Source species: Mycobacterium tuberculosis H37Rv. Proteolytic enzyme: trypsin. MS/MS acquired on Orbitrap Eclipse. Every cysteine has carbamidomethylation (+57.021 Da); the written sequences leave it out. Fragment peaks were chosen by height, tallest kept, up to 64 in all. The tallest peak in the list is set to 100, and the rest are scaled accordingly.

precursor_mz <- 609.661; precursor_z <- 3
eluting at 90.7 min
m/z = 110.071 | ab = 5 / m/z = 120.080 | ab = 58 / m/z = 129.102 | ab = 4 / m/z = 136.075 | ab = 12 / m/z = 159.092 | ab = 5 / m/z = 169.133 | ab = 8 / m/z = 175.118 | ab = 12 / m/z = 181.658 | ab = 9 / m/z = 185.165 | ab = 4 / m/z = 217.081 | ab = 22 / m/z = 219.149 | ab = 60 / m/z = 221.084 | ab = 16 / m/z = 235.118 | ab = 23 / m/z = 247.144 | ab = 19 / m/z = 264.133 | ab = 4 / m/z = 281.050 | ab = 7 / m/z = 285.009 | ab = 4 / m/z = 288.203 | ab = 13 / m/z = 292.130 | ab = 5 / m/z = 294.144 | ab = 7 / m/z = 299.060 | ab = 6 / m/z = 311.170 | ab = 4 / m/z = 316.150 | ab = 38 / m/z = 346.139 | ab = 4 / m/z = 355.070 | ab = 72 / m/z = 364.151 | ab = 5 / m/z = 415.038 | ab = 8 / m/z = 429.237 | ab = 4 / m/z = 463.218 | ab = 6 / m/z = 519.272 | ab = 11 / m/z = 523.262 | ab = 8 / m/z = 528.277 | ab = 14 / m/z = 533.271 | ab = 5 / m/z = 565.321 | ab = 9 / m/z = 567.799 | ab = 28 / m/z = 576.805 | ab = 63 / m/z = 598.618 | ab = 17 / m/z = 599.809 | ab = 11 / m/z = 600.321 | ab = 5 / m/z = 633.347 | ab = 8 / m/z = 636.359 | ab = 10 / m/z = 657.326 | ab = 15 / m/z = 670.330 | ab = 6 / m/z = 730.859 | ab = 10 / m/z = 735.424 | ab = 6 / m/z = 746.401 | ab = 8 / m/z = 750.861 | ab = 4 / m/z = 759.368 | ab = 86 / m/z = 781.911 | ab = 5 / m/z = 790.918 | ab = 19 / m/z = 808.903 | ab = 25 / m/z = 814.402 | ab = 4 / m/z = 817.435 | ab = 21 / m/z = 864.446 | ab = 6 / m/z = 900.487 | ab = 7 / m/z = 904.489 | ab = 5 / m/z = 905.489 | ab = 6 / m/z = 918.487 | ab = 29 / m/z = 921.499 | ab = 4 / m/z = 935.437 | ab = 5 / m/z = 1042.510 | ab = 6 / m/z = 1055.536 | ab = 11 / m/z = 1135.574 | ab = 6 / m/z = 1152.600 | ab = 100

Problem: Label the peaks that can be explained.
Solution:
y1 +R	175.118
y2 +I	288.203
y6	746.401
y7 +A	817.435
y8 +T	918.487
y9 +H	1055.536
y9++	528.277
y10 +P	1152.600
y10++	576.805
y11++ +I	633.347
y14++ +SEV	790.918
y15++ +F	864.446
b2 +VF	247.144
b4 +SE	463.218
y8-H2O	900.487
y9-H2O++	519.272
y10-NH3	1135.574
y10-H2O++	567.799
y14-H2O++	781.911
a2	219.149
internal SE	217.081
internal PH	235.118
internal SEV	316.150
internal FSE-H2O	346.139
internal FSE	364.151
internal SEVI	429.237
H immonium	110.071
F immonium	120.080

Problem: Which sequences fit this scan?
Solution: VFSEVIPHTASIEEIR
Estimated probability: 99%

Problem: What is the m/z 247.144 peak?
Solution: Assignment for m/z 247.144: b2, i.e. the first 2 residues (VF), charge 1+.

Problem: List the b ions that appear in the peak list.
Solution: b2 and b4.